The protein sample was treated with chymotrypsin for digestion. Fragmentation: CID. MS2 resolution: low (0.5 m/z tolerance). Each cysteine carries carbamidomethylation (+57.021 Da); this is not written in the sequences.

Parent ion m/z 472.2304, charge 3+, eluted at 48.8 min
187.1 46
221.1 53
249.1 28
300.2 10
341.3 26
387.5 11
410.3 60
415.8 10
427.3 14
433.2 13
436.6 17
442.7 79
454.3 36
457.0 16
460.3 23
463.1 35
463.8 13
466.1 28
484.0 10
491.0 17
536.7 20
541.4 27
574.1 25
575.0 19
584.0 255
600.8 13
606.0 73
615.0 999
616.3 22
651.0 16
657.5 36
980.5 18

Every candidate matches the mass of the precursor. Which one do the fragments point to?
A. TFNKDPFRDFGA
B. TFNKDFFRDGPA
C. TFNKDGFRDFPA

Best fit: C

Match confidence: confident
Assigned peaks: 187.1 [y2]; 221.1 [a2]; 249.1 [b2]; 410.3 [b10^3]; 442.7 [b11^3]; 541.4 [b9^2]; 584.0 [y10^2]; 615.0 [b10^2]; 657.5 [y11^2]